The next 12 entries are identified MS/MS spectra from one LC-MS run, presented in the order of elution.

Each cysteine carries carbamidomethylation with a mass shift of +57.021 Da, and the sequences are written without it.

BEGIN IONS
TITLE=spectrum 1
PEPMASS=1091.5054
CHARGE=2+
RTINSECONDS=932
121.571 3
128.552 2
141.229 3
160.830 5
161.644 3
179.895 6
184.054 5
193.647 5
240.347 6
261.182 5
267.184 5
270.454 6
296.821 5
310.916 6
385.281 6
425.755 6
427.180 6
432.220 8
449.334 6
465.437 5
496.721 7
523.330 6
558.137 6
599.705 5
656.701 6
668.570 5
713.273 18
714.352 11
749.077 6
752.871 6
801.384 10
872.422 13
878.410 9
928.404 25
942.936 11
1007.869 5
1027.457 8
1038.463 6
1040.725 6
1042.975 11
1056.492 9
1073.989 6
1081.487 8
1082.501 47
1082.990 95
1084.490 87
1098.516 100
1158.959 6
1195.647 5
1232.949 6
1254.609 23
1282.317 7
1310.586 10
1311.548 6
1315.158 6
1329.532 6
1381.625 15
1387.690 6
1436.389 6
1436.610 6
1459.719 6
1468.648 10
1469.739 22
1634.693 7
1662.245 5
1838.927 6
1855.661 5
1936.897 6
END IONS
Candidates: {"PAEEGNDSKGVPEASGPQNNGK": "90%"}
Calculated monoisotopic mass: 2180.9934 Da
Peak identities: 427.180 (b4), 432.220 (y4), 713.273 (b7), 714.352 (y7), 801.384 (y8), 872.422 (y9), 878.410 (y18^2), 928.404 (b9), 942.936 (y19^2), 1042.975 (y21^2), 1056.492 (a11), 1081.487 (y11-NH3), 1082.501 (precursor-H2O^2), 1082.990 (precursor-NH3^2), 1084.490 (b11), 1098.516 (y11), 1254.609 (y13), 1310.586 (b13), 1381.625 (b14), 1468.648 (b15), 1469.739 (y15)

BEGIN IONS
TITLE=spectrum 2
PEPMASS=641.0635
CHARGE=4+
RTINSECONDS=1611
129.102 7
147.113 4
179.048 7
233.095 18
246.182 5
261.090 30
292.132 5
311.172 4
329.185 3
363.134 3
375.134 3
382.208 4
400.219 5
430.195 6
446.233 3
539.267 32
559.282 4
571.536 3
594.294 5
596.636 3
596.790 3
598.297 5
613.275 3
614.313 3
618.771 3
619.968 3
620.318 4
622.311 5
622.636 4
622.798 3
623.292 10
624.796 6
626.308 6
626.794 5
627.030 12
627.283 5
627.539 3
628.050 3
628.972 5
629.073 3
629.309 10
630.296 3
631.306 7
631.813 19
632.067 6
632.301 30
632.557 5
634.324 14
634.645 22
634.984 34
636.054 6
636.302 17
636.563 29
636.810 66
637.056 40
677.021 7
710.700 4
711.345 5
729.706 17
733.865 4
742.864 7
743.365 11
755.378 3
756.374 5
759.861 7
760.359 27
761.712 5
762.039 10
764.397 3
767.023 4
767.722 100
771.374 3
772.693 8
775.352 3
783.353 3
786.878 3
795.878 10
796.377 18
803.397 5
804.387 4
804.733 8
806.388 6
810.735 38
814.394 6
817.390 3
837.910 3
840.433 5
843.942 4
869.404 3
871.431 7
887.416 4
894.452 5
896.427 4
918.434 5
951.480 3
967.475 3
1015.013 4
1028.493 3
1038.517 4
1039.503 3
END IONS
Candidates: {"MENGTQILRPTQDPSECTKEVK": "99%"}
Calculated monoisotopic mass: 2560.2261 Da
Peak identities: 129.102 (y1-H2O), 147.113 (y1), 233.095 (a2), 246.182 (y2), 261.090 (b2), 375.134 (b3), 400.219 (internal GTQI), 539.267 (y9^2), 596.636 (y15^3), 634.324 (y16^3), 636.563 (precursor-H2O^4), 636.810 (precursor-NH3^4), 637.056 (precursor-NH3^4 13C), 677.021 (y17^3), 710.700 (y18^3), 729.706 (y19^3), 733.865 (b13-H2O^2), 742.864 (b13^2), 743.365 (b13^2 13C), 759.861 (y13^2), 764.397 (y6), 767.722 (y20^3), 772.693 (b20^3), 810.735 (y21^3), 837.910 (y14^2), 894.452 (y15^2), 1015.013 (y17^2)

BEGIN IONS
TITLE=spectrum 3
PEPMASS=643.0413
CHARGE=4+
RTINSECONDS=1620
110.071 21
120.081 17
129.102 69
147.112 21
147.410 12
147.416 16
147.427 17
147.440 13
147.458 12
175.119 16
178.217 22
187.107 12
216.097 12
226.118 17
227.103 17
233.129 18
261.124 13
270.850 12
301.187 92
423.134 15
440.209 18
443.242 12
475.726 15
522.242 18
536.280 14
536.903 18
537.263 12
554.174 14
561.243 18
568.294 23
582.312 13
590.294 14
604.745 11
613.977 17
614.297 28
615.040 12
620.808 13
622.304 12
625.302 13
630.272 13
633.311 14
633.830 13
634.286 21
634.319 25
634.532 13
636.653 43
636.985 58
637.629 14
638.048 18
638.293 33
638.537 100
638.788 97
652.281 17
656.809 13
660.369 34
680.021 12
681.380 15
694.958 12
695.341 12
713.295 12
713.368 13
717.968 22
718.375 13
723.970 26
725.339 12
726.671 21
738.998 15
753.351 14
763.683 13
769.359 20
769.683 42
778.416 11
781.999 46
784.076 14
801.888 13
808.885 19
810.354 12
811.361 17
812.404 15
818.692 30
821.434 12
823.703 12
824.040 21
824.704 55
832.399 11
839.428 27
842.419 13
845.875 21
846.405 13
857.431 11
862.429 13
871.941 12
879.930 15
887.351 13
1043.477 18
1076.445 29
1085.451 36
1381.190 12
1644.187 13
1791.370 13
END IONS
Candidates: {"PKESWNHADFVHCEDTESVPGK": "99%"}
Calculated monoisotopic mass: 2568.1340 Da
Peak identities: 110.071 (Imm-H), 120.081 (Imm-F), 129.102 (y1-H2O), 147.112 (y1), 187.107 (y2-NH3), 301.187 (y3), 440.209 (b7^2), 475.726 (b8^2), 536.903 (b13^3), 561.243 (y10^2), 638.537 (precursor-H2O^4), 638.788 (precursor-NH3^4), 694.958 (b17^3), 723.970 (b18^3), 781.999 (y20^3), 810.354 (y14^2), 824.704 (y21^3), 832.399 (y8), 845.875 (y15^2), 1076.445 (b18-H2O^2), 1085.451 (b18^2)

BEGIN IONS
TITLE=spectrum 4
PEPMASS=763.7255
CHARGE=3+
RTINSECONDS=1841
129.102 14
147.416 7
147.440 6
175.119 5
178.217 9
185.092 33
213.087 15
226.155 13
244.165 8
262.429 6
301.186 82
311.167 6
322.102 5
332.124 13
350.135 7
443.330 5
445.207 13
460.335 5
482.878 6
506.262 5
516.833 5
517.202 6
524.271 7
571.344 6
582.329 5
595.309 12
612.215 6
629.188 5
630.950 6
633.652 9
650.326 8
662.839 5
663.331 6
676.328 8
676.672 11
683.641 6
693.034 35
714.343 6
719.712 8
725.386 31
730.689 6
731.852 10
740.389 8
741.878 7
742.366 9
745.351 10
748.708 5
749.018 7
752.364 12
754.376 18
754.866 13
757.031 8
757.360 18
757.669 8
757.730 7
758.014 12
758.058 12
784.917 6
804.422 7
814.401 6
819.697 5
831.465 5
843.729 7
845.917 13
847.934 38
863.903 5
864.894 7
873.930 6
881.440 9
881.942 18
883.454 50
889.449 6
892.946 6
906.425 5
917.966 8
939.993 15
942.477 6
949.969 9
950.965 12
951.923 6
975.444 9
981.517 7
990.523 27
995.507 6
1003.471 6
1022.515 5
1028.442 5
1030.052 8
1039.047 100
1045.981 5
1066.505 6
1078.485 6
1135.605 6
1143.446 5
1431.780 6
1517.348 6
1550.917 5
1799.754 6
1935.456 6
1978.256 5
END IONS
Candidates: {"DPPTLASQSSGIISMSHHAKPK": "90%"}
Calculated monoisotopic mass: 2288.1583 Da
Peak identities: 129.102 (y1-H2O), 185.092 (a2), 213.087 (b2), 226.155 (y2-H2O), 244.165 (y2), 506.262 (b5-H2O), 524.271 (b5), 595.309 (b6), 693.034 (y20^3), 725.386 (y21^3), 740.389 (y14^2), 757.730 (precursor-H2O^3), 758.058 (precursor-NH3^3), 804.422 (y15^2), 847.934 (y16^2), 883.454 (y17^2), 939.993 (y18^2), 981.517 (y19-H2O^2), 990.523 (y19^2), 1022.515 (y9), 1039.047 (y20^2), 1135.605 (y10)

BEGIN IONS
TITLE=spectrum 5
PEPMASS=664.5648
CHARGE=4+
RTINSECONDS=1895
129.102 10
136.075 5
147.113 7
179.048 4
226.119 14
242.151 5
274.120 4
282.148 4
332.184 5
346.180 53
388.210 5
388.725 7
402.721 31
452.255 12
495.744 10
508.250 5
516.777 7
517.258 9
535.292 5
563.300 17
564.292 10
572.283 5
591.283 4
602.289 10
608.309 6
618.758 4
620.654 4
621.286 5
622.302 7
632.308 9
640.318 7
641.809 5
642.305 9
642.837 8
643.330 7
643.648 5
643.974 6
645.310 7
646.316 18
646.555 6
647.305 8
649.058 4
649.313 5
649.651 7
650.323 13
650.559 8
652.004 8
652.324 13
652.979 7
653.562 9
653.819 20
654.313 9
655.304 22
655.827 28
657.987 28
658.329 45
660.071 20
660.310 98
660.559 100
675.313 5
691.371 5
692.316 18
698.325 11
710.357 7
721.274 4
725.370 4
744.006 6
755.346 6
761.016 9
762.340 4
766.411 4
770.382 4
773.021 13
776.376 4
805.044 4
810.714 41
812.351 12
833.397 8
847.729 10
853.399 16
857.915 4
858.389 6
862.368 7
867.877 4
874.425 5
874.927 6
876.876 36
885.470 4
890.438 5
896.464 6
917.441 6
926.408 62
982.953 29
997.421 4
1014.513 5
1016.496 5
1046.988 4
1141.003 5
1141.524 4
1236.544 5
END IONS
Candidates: {"PQISHQIVENCIMDKEENDVEK": "99%"}
Calculated monoisotopic mass: 2654.2316 Da
Peak identities: 129.102 (y1-H2O), 147.113 (y1), 226.119 (b2), 242.151 (internal QI), 274.120 (internal CI), 282.148 (b5^2), 346.180 (b6^2), 402.721 (b7^2), 452.255 (b8^2), 495.744 (y8^2), 516.777 (b9^2), 563.300 (b5), 645.310 (b11-NH3^2), 653.819 (b11^2), 660.071 (precursor-H2O^4), 660.310 (precursor-NH3^4), 660.559 (precursor-NH3^4 13C), 675.313 (y11^2), 698.325 (y17^3), 710.357 (b12^2), 744.006 (y18^3), 755.346 (y12^2), 761.016 (b19^3), 773.021 (y19^3), 810.714 (y20^3), 812.351 (y13^2), 833.397 (b14^2), 853.399 (y21^3), 862.368 (y7), 867.877 (y14-H2O^2), 876.876 (y14^2), 926.408 (y15^2), 982.953 (y16^2), 1046.988 (y17^2), 1141.003 (b19^2), 1236.544 (y10)

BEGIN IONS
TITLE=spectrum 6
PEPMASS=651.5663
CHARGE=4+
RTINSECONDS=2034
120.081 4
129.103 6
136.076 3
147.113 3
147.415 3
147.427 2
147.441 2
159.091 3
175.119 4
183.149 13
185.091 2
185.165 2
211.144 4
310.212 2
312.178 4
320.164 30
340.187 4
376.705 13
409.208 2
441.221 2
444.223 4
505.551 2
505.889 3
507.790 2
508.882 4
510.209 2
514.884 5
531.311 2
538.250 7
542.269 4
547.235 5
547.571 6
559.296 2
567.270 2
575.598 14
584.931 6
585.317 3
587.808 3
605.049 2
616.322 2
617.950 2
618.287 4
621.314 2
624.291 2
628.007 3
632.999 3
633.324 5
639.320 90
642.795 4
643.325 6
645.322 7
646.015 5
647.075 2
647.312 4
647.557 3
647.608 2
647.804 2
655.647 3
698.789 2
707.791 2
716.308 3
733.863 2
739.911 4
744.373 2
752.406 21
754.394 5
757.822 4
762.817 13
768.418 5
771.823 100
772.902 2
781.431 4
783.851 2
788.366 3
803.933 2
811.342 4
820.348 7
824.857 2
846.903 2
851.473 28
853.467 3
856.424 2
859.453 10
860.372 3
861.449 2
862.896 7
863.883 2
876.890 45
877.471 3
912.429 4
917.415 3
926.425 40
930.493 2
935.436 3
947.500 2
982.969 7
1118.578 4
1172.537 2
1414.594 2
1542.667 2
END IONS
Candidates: {"DAWHAEVSCRDSQPIVLPTEHR": "99%"}
Calculated monoisotopic mass: 2602.2347 Da
Peak identities: 159.091 (Imm-W), 175.119 (y1), 183.149 (internal PI-CO), 211.144 (internal PI), 310.212 (internal PIV), 312.178 (y2), 320.164 (y5^2), 376.705 (y6^2), 441.221 (y3), 510.209 (b4), 514.884 (b13^3), 531.311 (y9^2), 542.269 (y4), 547.235 (b14^3), 547.571 (b14^3 13C), 584.931 (b15^3), 605.049 (y20^4), 617.950 (b16^3), 618.287 (b16^3 13C), 621.314 (y5-H2O), 639.320 (y5), 647.312 (precursor-NH3^4), 655.647 (b17^3), 698.789 (b12-H2O^2), 707.791 (b12^2), 744.373 (y19^3), 752.406 (y6), 762.817 (b13-H2O^2), 771.823 (b13^2), 811.342 (b14-H2O^2), 820.348 (b14^2), 851.473 (y7), 876.890 (b15^2), 917.415 (b16-H2O^2), 926.425 (b16^2), 982.969 (b17^2)

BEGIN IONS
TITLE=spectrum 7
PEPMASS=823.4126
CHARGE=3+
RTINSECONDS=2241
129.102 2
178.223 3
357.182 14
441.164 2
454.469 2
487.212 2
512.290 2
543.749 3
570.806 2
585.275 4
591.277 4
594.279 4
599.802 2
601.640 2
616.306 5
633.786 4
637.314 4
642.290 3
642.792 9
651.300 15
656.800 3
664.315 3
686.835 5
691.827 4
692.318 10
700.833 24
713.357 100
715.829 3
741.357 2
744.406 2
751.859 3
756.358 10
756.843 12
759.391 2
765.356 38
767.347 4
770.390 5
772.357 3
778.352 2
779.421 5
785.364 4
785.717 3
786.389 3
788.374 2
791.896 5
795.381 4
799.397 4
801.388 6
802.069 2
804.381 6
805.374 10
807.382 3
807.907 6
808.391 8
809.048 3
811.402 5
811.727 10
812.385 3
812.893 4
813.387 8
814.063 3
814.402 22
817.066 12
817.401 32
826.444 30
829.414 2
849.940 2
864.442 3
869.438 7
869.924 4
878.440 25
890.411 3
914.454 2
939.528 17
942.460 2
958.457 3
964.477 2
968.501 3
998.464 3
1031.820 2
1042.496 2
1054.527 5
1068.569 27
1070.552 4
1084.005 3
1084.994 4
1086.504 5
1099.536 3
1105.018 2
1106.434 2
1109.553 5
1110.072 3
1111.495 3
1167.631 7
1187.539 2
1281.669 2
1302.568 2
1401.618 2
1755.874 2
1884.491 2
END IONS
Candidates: {"MAHFKDDLQTNVEIIPGESAPR": "90%"}
Calculated monoisotopic mass: 2467.2166 Da
Peak identities: 357.182 (y7^2), 487.212 (b4), 543.749 (b9^2), 585.275 (b10-H2O^2), 594.279 (b10^2), 616.306 (y6), 642.290 (b11-H2O^2), 642.792 (b11-NH3^2), 651.300 (b11^2), 691.827 (b12-H2O^2), 692.318 (b12-NH3^2), 700.833 (b12^2), 713.357 (y7), 756.843 (b13-NH3^2), 765.356 (b13^2), 812.893 (b14-H2O^2), 813.387 (b14-NH3^2), 817.401 (precursor-H2O^3), 826.444 (y8), 869.438 (b15-H2O^2), 869.924 (b15-NH3^2), 878.440 (b15^2), 939.528 (y9), 1068.569 (y10), 1086.504 (b9), 1167.631 (y11), 1281.669 (y12), 1755.874 (b15)

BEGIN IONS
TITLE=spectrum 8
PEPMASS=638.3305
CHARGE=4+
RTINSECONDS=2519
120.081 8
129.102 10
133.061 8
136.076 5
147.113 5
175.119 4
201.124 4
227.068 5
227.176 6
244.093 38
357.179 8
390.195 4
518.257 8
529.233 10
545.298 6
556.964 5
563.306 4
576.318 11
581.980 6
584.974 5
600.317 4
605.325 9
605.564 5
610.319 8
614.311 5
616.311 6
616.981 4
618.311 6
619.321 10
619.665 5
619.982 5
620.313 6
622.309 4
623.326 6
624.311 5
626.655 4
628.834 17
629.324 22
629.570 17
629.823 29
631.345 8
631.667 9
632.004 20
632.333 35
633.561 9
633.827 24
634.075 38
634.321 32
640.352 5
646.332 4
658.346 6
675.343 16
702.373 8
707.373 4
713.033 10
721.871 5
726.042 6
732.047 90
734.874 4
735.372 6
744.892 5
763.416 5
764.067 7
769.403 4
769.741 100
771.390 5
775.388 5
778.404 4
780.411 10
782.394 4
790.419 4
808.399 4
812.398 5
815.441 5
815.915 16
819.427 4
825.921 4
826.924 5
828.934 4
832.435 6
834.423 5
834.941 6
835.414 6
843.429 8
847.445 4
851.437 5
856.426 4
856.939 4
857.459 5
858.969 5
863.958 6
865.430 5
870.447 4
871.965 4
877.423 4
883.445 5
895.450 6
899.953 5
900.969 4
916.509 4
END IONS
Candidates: {"DQLGLSFHSHLPELHMFQTKGK": "98%"}
Calculated monoisotopic mass: 2549.2849 Da
Peak identities: 120.081 (Imm-F), 129.102 (y1-H2O), 147.113 (y1), 227.068 (b2-NH3), 244.093 (b2), 357.179 (b3), 545.298 (y9^2), 614.311 (b6), 618.311 (b11^2), 633.827 (precursor-H2O^4), 634.075 (precursor-NH3^4), 634.321 (precursor-NH3^4 13C), 646.332 (y16^3), 658.346 (y11^2), 675.343 (y17^3), 713.033 (y18^3), 732.047 (y19^3), 769.741 (y20^3), 826.924 (y14^2), 856.426 (b15^2), 895.450 (y15^2)

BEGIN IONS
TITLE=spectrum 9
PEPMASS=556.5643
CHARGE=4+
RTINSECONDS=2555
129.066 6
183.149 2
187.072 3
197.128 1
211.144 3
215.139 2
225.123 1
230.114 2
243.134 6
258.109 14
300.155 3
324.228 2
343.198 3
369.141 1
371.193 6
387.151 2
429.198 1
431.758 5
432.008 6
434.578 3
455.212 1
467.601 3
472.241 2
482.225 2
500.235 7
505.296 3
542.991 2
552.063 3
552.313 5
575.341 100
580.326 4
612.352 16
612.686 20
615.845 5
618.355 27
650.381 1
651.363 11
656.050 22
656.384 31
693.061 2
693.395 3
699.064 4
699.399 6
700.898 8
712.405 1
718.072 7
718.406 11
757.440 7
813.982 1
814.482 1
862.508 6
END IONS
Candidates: {"AGELEPLLVAAGGGGRAYLRPR": "99%"}
Calculated monoisotopic mass: 2222.2284 Da
Peak identities: 129.066 (b2), 183.149 (internal PL-CO), 187.072 (internal GE), 211.144 (internal PL), 215.139 (internal EL-CO), 225.123 (internal EL-H2O), 230.114 (a3), 243.134 (internal EL), 258.109 (b3), 300.155 (internal GEL), 324.228 (internal PLL), 343.198 (a4), 371.193 (b4), 429.198 (internal GELE), 434.578 (y13^3), 467.601 (y14^3), 472.241 (a5), 482.225 (b5-H2O), 500.235 (b5), 505.296 (y15^3), 542.991 (y16^3), 552.063 (precursor-H2O^4), 552.313 (precursor-NH3^4), 575.341 (y17^3), 580.326 (y11^2), 615.845 (y12^2), 618.355 (y18^3), 651.363 (y13^2), 656.050 (y19^3), 656.384 (y19^3 13C), 699.064 (y20^3), 699.399 (y20^3 13C), 700.898 (y14^2), 718.072 (y21^3), 718.406 (y21^3 13C), 757.440 (y15^2), 813.982 (y16^2), 814.482 (y16^2 13C), 862.508 (y17^2)

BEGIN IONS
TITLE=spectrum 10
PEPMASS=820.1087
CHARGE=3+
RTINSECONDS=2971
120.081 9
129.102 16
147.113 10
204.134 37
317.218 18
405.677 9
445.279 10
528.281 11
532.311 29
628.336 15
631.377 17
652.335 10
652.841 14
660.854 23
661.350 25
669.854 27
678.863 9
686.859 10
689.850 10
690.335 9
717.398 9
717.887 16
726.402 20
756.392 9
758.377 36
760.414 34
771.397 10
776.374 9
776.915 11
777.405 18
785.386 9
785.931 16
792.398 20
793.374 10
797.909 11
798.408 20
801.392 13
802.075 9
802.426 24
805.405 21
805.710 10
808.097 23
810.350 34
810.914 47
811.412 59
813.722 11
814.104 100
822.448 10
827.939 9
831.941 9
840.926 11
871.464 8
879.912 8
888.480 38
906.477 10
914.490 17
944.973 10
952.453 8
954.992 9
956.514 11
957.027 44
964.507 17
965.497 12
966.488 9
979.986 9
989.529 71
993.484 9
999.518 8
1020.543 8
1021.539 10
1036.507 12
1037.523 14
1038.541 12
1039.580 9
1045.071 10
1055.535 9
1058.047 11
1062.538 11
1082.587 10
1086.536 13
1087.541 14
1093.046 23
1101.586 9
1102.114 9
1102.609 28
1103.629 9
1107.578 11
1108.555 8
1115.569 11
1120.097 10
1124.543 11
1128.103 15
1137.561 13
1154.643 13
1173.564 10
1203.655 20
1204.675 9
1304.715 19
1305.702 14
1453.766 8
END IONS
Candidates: {"QQINKLNSEVTTLTQEVSQLGK": "99%"}
Calculated monoisotopic mass: 2457.3075 Da
Peak identities: 129.102 (y1-H2O), 147.113 (y1), 204.134 (y2), 317.218 (y3), 445.279 (y4), 528.281 (b9^2), 532.311 (y5), 628.336 (b11^2), 631.377 (y6), 669.854 (b12-H2O^2), 678.863 (b12^2), 726.402 (b13-H2O^2), 760.414 (y7), 776.915 (b14-H2O^2), 777.405 (b14-NH3^2), 785.931 (b14^2), 814.104 (precursor-H2O^3), 822.448 (b7-NH3), 871.464 (y8-NH3), 888.480 (y8), 914.490 (b16^2), 954.992 (b17-H2O^2), 989.529 (y9), 1037.523 (b9-H2O), 1038.541 (b9-NH3), 1045.071 (y19^2), 1055.535 (b9), 1062.538 (b19-H2O^2), 1101.586 (y20^2), 1102.609 (y10), 1128.103 (b20^2), 1203.655 (y11), 1304.715 (y12)

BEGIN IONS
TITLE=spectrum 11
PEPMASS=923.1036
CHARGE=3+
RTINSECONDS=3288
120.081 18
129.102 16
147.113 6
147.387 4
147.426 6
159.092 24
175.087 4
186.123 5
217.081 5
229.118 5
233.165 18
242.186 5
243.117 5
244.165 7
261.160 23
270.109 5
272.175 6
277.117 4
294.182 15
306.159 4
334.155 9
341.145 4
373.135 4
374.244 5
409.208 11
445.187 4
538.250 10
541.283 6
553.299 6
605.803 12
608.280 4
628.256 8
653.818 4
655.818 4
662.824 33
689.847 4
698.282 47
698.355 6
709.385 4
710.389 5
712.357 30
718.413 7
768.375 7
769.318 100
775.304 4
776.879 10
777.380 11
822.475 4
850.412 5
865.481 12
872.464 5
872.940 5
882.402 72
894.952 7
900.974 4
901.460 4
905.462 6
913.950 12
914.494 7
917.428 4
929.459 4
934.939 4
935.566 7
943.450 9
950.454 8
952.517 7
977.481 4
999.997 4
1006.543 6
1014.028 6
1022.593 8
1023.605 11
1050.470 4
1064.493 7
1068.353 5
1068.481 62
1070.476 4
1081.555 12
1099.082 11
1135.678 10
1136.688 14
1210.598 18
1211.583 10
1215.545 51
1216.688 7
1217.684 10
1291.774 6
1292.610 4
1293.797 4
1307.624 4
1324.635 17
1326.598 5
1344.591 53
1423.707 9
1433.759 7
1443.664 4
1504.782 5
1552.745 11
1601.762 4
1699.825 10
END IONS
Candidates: {"IFLKSEFSEENVEFWLACEDFK": "99%"}
Calculated monoisotopic mass: 2766.2887 Da
Peak identities: 120.081 (Imm-F), 129.102 (y1-H2O), 147.113 (y1), 159.092 (Imm-W), 217.081 (internal SE), 229.118 (internal VE), 233.165 (a2), 242.186 (internal LK), 261.160 (b2), 277.117 (internal EF), 294.182 (y2), 306.159 (internal FW-CO), 334.155 (internal FW), 373.135 (internal EEN), 374.244 (b3), 409.208 (y3), 538.250 (y4), 541.283 (b9^2), 605.803 (b10^2), 608.280 (y9^2), 653.818 (b11-H2O^2), 662.824 (b11^2), 698.282 (y5), 712.357 (b12^2), 718.413 (b6), 769.318 (y6), 776.879 (b13^2), 777.380 (b13^2 13C), 850.412 (b14^2), 865.481 (b7), 882.402 (y7), 917.428 (precursor-NH3^3), 934.939 (b15-NH3^2), 943.450 (b15^2), 952.517 (b8), 999.997 (b16^2), 1050.470 (y8-H2O), 1068.481 (y8), 1081.555 (b9), 1210.598 (b10), 1215.545 (y9), 1307.624 (b11-NH3), 1324.635 (b11), 1344.591 (y10), 1423.707 (b12), 1443.664 (y11), 1552.745 (b13), 1699.825 (b14)

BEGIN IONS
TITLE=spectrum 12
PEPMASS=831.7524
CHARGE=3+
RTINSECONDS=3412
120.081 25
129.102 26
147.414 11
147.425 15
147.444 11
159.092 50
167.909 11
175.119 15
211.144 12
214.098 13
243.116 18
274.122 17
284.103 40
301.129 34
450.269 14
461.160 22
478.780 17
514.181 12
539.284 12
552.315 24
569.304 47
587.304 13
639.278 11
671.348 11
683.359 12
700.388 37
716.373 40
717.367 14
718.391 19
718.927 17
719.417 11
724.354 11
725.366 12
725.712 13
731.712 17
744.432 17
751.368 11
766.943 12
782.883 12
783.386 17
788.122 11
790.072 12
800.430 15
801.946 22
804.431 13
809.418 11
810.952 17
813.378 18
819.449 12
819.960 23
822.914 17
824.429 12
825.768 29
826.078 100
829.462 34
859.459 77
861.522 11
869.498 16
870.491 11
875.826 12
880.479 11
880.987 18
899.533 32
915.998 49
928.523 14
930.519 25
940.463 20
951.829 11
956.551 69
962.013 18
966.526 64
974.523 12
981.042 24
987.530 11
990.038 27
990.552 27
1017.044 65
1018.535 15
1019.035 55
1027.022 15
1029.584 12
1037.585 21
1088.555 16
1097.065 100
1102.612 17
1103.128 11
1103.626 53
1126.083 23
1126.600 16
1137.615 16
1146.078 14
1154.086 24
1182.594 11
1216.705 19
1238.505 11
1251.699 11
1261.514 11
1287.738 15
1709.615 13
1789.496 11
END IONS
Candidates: {"WNCTTIDDSLAIFGPVLDKATR": "99%"}
Calculated monoisotopic mass: 2492.2370 Da
Peak identities: 120.081 (Imm-F), 159.092 (Imm-W), 175.119 (y1), 284.103 (b2-NH3), 301.129 (b2), 450.269 (y8^2), 461.160 (b3), 478.780 (y9^2), 552.315 (y10^2), 731.712 (y20^3), 744.432 (y14^2), 801.946 (y15^2), 826.078 (precursor-NH3^3), 859.459 (y16^2), 899.533 (y8), 915.998 (y17^2), 956.551 (y9), 966.526 (y18^2), 1017.044 (y19^2), 1088.555 (y20-NH3^2), 1097.065 (y20^2), 1103.626 (y10), 1154.086 (y21^2), 1216.705 (y11), 1287.738 (y12)

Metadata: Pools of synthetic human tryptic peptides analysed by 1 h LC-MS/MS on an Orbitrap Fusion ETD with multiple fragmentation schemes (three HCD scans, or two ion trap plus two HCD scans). Recorded for this sample: run type: standard. Fragmentation mode: HCD. No biological sample was used; the peptides were synthesised.